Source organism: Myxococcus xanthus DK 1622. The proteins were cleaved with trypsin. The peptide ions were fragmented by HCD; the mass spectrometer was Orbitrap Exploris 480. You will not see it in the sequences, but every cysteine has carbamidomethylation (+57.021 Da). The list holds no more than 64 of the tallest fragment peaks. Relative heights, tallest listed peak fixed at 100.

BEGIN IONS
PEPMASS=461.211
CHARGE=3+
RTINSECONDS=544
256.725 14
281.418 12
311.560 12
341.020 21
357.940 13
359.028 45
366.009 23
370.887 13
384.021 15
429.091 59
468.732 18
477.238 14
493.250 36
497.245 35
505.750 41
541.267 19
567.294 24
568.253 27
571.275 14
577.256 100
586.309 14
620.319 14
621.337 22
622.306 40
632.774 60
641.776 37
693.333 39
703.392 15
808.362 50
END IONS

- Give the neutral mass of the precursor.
  It comes to 1380.611 Da, via (m/z − 1.00728) × 3.

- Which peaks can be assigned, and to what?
  493.250 -> y4 | 622.306 -> y5 +E | 693.333 -> y6 +A | 808.362 -> y7 +D | 468.732 -> y8++ +K | 497.245 -> y9++ +G | 577.256 -> y10++ +C | 641.776 -> y11++ +E | 568.253 -> y10-H2O++ | 632.774 -> y11-H2O++

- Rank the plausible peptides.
  VECGKDAEGNFR
Est. probability: 0.99

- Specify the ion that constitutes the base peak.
  The peak at m/z 577.256 belongs to y10++, i.e. the last 10 residues (CGKDAEGNFR), charge 2+.

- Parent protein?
  Uncharacterized protein (MXAN_1365, Q1DCK1), residues 1238 to 1249.

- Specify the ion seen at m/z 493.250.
  The m/z 493.250 peak is y4, meaning the last 4 residues (GNFR), charge 1+.